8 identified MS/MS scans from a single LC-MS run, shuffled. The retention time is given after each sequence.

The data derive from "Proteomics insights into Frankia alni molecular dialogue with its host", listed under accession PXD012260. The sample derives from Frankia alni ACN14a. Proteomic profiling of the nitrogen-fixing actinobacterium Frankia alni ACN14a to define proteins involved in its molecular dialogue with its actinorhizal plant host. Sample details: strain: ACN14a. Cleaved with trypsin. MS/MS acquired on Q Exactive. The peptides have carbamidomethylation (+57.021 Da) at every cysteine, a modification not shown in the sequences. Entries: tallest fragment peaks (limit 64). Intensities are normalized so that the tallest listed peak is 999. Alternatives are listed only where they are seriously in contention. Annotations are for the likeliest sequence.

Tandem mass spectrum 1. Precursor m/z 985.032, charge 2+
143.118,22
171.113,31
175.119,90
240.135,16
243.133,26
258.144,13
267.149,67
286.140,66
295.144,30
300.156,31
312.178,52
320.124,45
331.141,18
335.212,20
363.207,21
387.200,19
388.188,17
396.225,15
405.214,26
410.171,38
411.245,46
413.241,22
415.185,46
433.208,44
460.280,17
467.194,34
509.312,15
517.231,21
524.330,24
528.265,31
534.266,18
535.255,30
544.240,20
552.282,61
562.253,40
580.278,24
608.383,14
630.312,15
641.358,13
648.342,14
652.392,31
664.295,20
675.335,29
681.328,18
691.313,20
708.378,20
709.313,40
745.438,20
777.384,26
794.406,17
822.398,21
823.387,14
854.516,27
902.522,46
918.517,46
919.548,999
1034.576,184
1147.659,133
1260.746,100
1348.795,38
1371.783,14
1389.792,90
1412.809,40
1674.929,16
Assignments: 175.119 y1, 312.178 y2, 411.245 y3, 524.330 y4, 652.392 y5, 919.548 y8, 460.280 y8++, 1034.576 y9, 1147.659 y10, 1260.746 y11, 1389.792 y12, 1674.929 y15, 295.144 b2, 410.171 b3, 467.194 b4, 580.278 b5, 709.313 b6, 822.398 b7, 902.522 y8-NH3, 1371.783 y12-H2O, 691.313 b6-H2O, 267.149 a2, 552.282 a5, 681.328 a6, 794.406 a7, 143.118 internal-GL-CO, 171.113 internal-GL, 243.133 internal-LE, 286.140 internal-DGL, 300.156 internal-GLE, 320.124 internal-FDG, 396.225 internal-PGLQ, 413.241 internal-GLEL, 415.185 internal-DGLE, 433.208 internal-FDGL, 509.312 internal-PGLQI
Likeliest peptide: FFDGLELLDPGLQIVHR (confidence 0.99)
RT (min): 59.2

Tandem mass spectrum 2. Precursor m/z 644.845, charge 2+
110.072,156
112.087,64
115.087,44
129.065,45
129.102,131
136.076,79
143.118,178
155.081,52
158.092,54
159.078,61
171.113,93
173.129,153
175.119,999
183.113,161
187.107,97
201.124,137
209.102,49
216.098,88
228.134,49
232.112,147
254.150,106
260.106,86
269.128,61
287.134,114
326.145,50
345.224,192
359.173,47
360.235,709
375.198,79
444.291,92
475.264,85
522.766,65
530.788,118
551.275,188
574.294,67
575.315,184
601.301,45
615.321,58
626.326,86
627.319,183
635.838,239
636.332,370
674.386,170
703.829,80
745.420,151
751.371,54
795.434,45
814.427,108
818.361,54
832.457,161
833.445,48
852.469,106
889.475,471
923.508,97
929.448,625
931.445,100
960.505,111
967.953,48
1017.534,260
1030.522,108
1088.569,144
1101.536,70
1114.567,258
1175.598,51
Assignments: 175.119 y1, 375.198 y3, 575.315 y5, 674.386 y6, 745.420 y7, 832.457 y8, 889.475 y9, 960.505 y10, 1017.534 y11, 1088.569 y12, 1175.598 y13, 201.124 b2, 1114.567 b13, 158.092 y1-NH3, 287.134 y2-NH3, 183.113 b2-H2O, 254.150 b3-H2O, 173.129 a2, 635.838 p-H2O++, 636.332 p-NH3++, 129.065 internal-AG, 143.118 internal-AV-CO, 159.078 internal-SA, 171.113 internal-AV, 216.098 internal-SAG, 112.087 imm. R-NH3
Likeliest peptide: LSAGAGSAVTVAER (confidence 0.99)
RT (min): 28.2

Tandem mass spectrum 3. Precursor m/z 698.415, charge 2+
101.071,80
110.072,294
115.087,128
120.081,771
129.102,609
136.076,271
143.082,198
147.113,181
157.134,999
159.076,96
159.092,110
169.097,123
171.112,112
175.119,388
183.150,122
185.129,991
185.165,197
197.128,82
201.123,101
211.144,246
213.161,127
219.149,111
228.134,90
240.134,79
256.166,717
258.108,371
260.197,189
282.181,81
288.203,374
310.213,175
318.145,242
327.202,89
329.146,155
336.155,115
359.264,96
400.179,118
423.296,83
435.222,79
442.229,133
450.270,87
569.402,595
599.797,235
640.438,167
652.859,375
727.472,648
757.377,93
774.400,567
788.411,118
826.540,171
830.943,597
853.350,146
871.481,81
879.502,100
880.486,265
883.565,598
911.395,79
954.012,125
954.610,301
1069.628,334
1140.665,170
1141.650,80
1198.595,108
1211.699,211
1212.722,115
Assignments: 147.113 y1, 260.197 y2, 359.264 y3, 569.402 y5, 640.438 y6, 727.472 y7, 826.540 y8, 883.565 y9, 1069.628 y11, 1140.665 y12, 1211.699 y13, 185.129 b2, 256.166 b3, 327.202 b4, 442.229 b5, 129.102 y1-H2O, 157.134 a2, 115.087 internal-AA-CO, 143.082 internal-AA, 159.076 internal-SA, 169.097 internal-AP, 183.150 internal-PL-CO, 185.165 internal-LV-CO, 211.144 internal-PL, 213.161 internal-LV, 228.134 internal-AGV, 258.108 internal-AAD, 282.181 internal-APL, 310.213 internal-PLV, 329.146 internal-AADA, 423.296 internal-PLVL
Likeliest peptide: AIAADAGVSAPLVLK (confidence 0.99)
RT (min): 48.5

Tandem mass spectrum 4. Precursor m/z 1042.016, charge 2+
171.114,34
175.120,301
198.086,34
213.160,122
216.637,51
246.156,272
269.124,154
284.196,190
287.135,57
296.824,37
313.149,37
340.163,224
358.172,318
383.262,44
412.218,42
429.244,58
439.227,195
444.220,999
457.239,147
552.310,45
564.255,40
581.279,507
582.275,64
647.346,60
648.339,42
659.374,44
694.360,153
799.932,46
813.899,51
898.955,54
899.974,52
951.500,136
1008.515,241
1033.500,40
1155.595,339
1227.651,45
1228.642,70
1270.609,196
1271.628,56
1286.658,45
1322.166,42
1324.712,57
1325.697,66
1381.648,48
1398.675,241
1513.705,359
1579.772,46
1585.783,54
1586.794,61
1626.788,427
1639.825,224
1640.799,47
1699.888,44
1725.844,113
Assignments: 175.120 y1, 444.220 y4, 581.279 y5, 694.360 y6, 951.500 y9, 1008.515 y10, 1155.595 y11, 1270.609 y12, 1398.675 y13, 1513.705 y14, 1626.788 y15, 813.899 y15++, 1725.844 y16, 898.955 y17++, 287.135 b4, 358.172 b5, 457.239 b6, 1639.825 b17, 564.255 y5-NH3, 1381.648 y13-NH3, 198.086 b3-H2O, 269.124 b4-H2O, 340.163 b5-H2O, 439.227 b6-H2O, 552.310 b7-H2O, 429.244 a6, 1033.500 p-NH3++, 171.114 internal-AV, 213.160 internal-VL, 284.196 internal-AVL
Likeliest peptide: GGTAAVLDQDFGSAVIHPGDR (confidence 0.99)
RT (min): 47.4

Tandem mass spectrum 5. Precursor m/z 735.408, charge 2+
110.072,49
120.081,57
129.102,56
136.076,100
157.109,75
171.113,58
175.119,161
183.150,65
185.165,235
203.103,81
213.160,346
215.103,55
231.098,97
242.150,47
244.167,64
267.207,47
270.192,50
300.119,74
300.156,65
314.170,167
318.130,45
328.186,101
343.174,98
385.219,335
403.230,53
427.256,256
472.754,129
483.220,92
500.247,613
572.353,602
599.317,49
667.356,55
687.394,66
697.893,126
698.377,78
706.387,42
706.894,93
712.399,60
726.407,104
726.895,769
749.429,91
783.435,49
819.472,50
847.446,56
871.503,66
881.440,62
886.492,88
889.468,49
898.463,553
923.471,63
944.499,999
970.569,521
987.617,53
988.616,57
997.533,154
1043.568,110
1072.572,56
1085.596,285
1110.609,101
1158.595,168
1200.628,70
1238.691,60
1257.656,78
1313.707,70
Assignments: 572.353 y5, 871.503 y8, 970.569 y9, 1085.596 y10, 1200.628 y11, 1313.707 y12, 270.192 b2, 385.219 b3, 500.247 b4, 599.317 b5, 712.399 b6, 783.435 b7, 898.463 b8, 997.533 b9, 1110.609 b10, 697.893 b12++, 343.174 y3-NH3, 483.220 b4-NH3, 881.440 b8-NH3, 726.407 p-H2O++, 726.895 p-NH3++, 185.165 internal-VL-CO, 213.160 internal-VL, 215.103 internal-DV, 242.150 internal-IQ, 300.156 internal-LAD, 328.186 internal-DVL
Likeliest peptide: RIDDVLADVIQRG (confidence 0.99)
RT (min): 53.2

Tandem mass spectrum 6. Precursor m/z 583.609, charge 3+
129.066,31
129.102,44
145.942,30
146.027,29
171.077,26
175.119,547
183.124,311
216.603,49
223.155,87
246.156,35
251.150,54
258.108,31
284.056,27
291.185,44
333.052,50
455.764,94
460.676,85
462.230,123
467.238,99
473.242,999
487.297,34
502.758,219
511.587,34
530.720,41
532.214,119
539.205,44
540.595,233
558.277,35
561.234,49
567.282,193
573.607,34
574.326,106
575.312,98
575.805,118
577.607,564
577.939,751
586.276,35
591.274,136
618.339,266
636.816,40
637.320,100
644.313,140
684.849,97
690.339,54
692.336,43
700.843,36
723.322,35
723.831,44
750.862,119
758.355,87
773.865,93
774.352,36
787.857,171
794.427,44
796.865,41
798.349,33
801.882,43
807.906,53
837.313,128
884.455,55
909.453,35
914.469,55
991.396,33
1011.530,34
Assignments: 175.119 y1, 462.230 y4, 591.274 y5, 690.339 y6, 467.238 y8++, 502.758 y9++, 567.282 y10++, 473.242 y12+++, 511.587 y13+++, 540.595 y14+++, 723.322 b13++, 787.857 b14++, 558.277 y10-H2O++, 636.816 y11-NH3++, 700.843 y12-NH3++, 758.355 y13-NH3++, 801.882 y14-NH3++, 798.349 b7-H2O, 577.607 p-H2O+++, 577.939 p-NH3+++
Likeliest peptide: ESDQREASRVEASER (confidence 0.99)
RT (min): 10.5

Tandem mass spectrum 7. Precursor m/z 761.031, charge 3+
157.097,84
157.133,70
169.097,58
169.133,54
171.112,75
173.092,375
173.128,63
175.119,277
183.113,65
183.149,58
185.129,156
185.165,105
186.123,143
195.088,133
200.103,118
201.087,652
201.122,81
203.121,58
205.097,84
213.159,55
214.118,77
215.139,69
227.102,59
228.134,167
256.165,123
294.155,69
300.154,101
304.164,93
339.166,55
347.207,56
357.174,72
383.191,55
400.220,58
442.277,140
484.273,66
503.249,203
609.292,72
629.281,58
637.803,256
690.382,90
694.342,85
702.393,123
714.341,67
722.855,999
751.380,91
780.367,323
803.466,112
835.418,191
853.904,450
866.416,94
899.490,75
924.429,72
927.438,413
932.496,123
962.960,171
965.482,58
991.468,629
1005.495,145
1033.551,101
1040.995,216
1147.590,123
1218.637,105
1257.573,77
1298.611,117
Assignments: 175.119 y1, 702.393 y5, 1005.495 y8, 503.249 y8++, 609.292 y10++, 637.803 y11++, 694.342 y12++, 722.855 y13++, 780.367 y14++, 853.904 y15++, 927.438 y16++, 962.960 y17++, 991.468 y18++, 1040.995 y19++, 201.087 b2, 300.154 b3, 357.174 b4, 1257.573 y11-NH3, 629.281 y11-NH3++, 714.341 y13-NH3++, 339.166 b4-H2O, 173.092 a2, 157.097 internal-VG, 171.112 internal-GI, 228.134 internal-VGA, 383.191 internal-IGPD
Likeliest peptide: AEVGAFFDGIGPDSTDEEIRR (confidence 0.99)
Likely also present: LAAALEEDAVGFEVDGHDPVAR/3 at m/z 761.04, with 185.129 b2, 256.165 b3, 442.277 y4, 751.380 y7, 866.416 y8, 965.482 y9, 1298.611 y12
RT (min): 51.4

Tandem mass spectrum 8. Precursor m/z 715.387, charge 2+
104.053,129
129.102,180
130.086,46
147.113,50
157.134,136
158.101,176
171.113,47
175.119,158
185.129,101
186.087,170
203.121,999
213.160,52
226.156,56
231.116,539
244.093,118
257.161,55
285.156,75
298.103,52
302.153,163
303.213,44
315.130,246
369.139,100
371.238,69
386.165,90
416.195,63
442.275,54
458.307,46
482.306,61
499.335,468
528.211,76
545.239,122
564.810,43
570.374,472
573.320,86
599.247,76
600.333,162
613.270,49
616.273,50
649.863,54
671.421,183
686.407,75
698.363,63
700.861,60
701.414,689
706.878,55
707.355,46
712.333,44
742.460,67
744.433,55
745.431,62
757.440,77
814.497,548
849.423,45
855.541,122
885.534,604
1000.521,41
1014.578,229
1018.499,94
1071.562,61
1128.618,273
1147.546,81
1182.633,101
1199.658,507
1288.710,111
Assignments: 147.113 y1, 303.213 y2, 499.335 y4, 570.374 y5, 701.414 y6, 814.497 y7, 885.534 y8, 1014.578 y9, 1128.618 y10, 564.810 y10++, 1199.658 y11, 600.333 y11++, 649.863 y12++, 231.116 b2, 302.153 b3, 416.195 b4, 545.239 b5, 616.273 b6, 129.102 y1-H2O, 130.086 y1-NH3, 482.306 y4-NH3, 1182.633 y11-NH3, 528.211 b5-NH3, 599.247 b6-NH3, 712.333 b7-NH3, 203.121 a2, 706.878 p-NH3++, 157.134 internal-AL-CO, 171.113 internal-VA, 185.129 internal-AL, 244.093 internal-NE, 315.130 internal-ANE, 386.165 internal-ANEA, 104.053 imm. M
Likeliest peptide: MVANEALMAPVRK (confidence 0.99)
Likely also present: AGGVEGGMTTGEPLR/2 at m/z 716.35, with 175.119 y1, 186.087 b3, 285.156 b4, 1018.499 y10, 1147.546 y11
RT (min): 31.9